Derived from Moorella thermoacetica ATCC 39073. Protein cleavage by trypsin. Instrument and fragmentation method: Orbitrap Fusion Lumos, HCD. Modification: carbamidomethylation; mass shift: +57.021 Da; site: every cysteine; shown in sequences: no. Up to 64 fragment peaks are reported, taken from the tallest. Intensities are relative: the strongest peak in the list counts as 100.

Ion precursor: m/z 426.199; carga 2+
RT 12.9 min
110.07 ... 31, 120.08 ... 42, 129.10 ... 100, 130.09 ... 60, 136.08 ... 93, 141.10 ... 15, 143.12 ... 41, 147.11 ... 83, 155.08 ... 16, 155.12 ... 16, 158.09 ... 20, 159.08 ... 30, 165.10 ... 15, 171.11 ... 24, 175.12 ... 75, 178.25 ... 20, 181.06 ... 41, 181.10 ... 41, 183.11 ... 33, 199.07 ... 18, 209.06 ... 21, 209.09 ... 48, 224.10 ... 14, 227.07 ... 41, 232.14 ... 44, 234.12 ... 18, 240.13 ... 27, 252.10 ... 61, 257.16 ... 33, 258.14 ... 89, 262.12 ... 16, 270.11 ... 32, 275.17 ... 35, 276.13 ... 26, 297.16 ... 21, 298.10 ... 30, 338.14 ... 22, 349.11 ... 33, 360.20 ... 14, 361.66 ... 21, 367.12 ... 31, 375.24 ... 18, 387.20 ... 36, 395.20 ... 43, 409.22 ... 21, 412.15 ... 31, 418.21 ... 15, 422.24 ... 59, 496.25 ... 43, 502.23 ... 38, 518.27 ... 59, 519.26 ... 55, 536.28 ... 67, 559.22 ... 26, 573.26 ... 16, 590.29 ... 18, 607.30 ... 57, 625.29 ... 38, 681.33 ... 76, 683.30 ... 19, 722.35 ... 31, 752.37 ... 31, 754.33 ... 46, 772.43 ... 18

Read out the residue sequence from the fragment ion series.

The precursor has m/z 426.199 and charge 2+, which gives a neutral mass of 850.383 Da.

Reading the y ions from the C-terminus, with water plus a proton (19.018) as the start:
y1 175.12: +156.10 = R
y2 232.14: +57.02 = G
y3 395.20: +163.06 = Y
y4 496.25: +101.05 = T
y5 625.29: +129.04 = E
y6 722.35: +97.06 = P
From the end of the y ladder to the whole peptide (MH+): 129.04 = E

EPETYGR matches; calculated mass 850.382 Da.

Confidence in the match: high
Fragment matches:
136.08,immonium Y
158.09,y1-NH3
175.12,y1
209.09,b2-H2O
232.14,y2
338.14,b3-H2O
395.20,y3
496.25,y4
625.29,y5
722.35,y6
Looks chimeric with: VAYGTAGGR (2+, m/z 426.22): b2 171.11, y4 360.20, y6 518.27, y7 681.33, y8 752.37